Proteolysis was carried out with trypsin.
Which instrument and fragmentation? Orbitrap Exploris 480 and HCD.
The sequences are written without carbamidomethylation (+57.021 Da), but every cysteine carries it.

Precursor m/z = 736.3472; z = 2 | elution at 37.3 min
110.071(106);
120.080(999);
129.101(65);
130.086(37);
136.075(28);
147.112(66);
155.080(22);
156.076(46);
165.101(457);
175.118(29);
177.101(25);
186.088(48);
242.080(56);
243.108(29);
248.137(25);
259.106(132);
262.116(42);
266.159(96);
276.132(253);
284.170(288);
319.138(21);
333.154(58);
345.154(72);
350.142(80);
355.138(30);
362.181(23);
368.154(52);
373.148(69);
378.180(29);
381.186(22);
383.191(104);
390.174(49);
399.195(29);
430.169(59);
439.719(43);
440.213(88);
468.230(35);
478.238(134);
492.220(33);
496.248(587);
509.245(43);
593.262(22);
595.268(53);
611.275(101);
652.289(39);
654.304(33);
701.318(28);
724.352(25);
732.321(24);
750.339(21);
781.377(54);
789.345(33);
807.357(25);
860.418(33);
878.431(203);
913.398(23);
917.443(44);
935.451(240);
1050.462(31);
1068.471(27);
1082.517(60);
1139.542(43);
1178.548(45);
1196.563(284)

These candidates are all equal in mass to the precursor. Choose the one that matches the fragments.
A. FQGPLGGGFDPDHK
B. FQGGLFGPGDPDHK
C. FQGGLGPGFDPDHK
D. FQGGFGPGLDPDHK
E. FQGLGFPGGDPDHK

D - FQGGFGPGLDPDHK. Matching the b and y ions to the spectrum gives 9 for A, 11 for B, 11 for C, 17 for D and 9 for E.

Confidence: 99%
Explained peaks: Imm-F = 120.080 | y4 = 496.248 | y2 = 284.170 | y12 = 1196.563 | b2 = 276.132 | y9 = 935.451 | y8 = 878.431 | y4-H2O = 478.238 | b2-NH3 = 259.106 | Imm-H = 110.071 | int(PGLD) = 383.191 | y5 = 611.275 | y2-H2O = 266.159 | int(PDH) = 350.142 | b4-NH3 = 373.148 | y1 = 147.112 | y1-H2O = 129.101 | y10 = 1082.517 | b3 = 333.154 | y7 = 781.377 | int(PGLDPD) = 595.268 | b4 = 390.174 | int(QG) = 186.088 | y12-H2O = 1178.548 | y9-H2O = 917.443 | y11 = 1139.542 | y8^2 = 439.719 | int(GGF) = 262.116 | y1-NH3 = 130.086 | y9^2 = 468.230 | y8-H2O = 860.418 | y13-NH3^2 = 654.304 | y3 = 399.195 | int(QGG) = 243.108 | a2 = 248.137 | y6 = 724.352 | a4 = 362.181 | y3-H2O = 381.186 | int(GP) = 155.080 | y5-H2O = 593.262 | int(GGFG) = 319.138